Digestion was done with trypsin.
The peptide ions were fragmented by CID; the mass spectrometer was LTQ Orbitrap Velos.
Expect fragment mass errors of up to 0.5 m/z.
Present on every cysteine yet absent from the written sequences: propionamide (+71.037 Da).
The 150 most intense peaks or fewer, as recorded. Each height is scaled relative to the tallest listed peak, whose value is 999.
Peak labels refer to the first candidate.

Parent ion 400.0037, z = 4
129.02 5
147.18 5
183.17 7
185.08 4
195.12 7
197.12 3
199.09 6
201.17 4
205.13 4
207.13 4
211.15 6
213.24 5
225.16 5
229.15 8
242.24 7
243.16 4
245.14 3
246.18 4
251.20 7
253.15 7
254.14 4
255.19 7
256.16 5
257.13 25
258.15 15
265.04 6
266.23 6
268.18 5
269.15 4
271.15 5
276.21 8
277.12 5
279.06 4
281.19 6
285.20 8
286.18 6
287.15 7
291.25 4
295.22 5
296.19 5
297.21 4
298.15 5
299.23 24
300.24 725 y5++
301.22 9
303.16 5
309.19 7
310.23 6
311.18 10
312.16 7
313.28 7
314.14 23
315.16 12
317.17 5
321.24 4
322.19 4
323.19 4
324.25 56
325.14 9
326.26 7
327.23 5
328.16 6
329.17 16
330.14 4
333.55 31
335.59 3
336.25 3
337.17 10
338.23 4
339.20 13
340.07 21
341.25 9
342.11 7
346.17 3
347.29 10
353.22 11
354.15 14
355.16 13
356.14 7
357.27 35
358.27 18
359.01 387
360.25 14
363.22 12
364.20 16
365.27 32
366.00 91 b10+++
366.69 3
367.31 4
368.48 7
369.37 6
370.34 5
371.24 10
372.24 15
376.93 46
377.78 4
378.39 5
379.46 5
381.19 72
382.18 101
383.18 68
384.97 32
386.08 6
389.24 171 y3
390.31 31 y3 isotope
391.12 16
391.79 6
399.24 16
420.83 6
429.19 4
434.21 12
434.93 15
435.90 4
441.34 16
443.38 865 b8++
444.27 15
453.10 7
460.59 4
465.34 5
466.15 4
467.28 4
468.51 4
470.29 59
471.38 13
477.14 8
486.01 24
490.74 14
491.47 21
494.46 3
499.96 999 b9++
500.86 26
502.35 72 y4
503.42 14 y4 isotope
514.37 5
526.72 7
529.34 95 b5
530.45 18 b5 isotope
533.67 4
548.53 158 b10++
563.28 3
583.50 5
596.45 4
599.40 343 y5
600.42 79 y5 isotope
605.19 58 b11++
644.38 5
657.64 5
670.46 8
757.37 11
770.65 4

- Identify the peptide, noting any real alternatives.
  KISSIKDLLPLLEK, 0.99

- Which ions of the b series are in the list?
  b5, b8, b9, b10 and b11.

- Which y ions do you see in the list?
  y3, y4 and y5.

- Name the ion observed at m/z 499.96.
  The ion at m/z 499.96 is b9++, corresponding to the first 9 residues (KISSIKDLL), charge 2+.